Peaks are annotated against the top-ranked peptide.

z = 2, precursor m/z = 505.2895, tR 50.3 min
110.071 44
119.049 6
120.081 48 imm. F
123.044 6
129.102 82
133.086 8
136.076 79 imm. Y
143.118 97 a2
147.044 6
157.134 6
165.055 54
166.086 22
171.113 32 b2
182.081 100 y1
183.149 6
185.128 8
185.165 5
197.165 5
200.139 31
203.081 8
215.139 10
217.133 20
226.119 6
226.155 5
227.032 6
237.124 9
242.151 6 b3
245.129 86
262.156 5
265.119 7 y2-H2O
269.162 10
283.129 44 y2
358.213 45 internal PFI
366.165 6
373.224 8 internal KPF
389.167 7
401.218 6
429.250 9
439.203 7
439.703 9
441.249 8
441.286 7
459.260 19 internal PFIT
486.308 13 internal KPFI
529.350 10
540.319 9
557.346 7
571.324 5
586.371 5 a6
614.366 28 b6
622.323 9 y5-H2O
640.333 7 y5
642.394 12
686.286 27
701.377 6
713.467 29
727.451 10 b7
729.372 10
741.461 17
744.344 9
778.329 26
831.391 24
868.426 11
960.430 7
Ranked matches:
1. AVAKPFITY | secure
Chemical formula: C50H76N10O12
Calculated monoisotopic mass: 1008.5644 Da
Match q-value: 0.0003
Protein match: Lysine--tRNA ligase (KARS1, Q15046)
Position in protein: 278-286
Species: Homo sapiens
Order not shown by the fragments: A1-V2, P5-F6

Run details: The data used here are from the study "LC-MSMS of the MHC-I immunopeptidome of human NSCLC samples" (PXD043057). Organism of origin: Homo sapiens. Recorded for this sample: material: lung tumor tissue; clinical group: non-small cell lung carcinoma; extract: MHC class I immunoprecipitation (W6/32), eluted peptides. Undigested sample; no protease applied. The instrument in this experiment was orbitrap.